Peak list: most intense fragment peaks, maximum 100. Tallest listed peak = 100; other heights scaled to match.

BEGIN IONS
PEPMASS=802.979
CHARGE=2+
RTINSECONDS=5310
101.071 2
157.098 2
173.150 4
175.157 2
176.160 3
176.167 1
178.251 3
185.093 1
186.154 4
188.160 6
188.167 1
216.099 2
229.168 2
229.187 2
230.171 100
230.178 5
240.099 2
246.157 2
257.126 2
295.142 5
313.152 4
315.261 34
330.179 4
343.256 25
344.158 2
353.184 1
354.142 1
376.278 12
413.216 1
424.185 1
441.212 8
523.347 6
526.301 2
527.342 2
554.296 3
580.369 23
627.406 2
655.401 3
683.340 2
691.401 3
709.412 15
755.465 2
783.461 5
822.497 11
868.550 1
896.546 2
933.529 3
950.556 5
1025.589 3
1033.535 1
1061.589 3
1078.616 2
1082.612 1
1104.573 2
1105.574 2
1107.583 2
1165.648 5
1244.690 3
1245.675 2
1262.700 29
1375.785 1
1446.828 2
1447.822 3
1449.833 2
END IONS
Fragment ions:
376.278 → y1 +K(+229.16)
523.347 → y2 +F
580.369 → y3 +G
709.412 → y4 +E
822.497 → y5 +L
950.556 → y6 +Q
1078.616 → y7 +Q
1165.648 → y8 +S
1262.700 → y9 +P
343.256 → b1 +(+229.16)-I
527.342 → b3 +PS
655.401 → b4 +Q
783.461 → b5 +Q
896.546 → b6 +L
1025.589 → b7 +E
1082.612 → b8 +G
691.401 → y4-H2O
933.529 → y6-NH3
1061.589 → y7-NH3
1244.690 → y9-H2O
1245.675 → y9-NH3
315.261 → a1
627.406 → a4
755.465 → a5
868.550 → a6
157.098 → int. PS-CO
185.093 → int. PS
216.099 → int. SQ
257.126 → int. QQ
295.142 → int. PSQ-H2O
313.152 → int. PSQ
344.158 → int. SQQ
441.212 → int. PSQQ
554.296 → int. PSQQL
683.340 → int. PSQQLE
101.071 → immonium Q
230.171 → tag ion
Sequence: (+229.16)-IPSQQLEGFK(+229.16)
Estimated probability: 99%
Modified residues: a TMT 6/10/11-plex tag on the N-terminus and a TMT 6/10/11-plex tag on K10 | Formula: C68[13C]8H123N15[15N]2O20 | Theoretical neutral mass: 1603.9339 Da | Share of listed intensity explained: 85% | Bonds covered: 9 of 9 | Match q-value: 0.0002 | Protein match: DUF4349 domain-containing protein (Dhaf_2837, B8FXE2) | Residues whose order the peaks leave open: none

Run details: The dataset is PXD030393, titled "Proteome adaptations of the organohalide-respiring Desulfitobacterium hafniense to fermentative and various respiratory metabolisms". The analysed material came from Desulfitobacterium hafniense DCB-2. Sample conditions: strain: DCB-2; material: cells; extract: OFF-Gel peptide fraction; fraction: 07. Digested with trypsin. The instrument in this experiment was Orbitrap Fusion Lumos; ions were fragmented by HCD.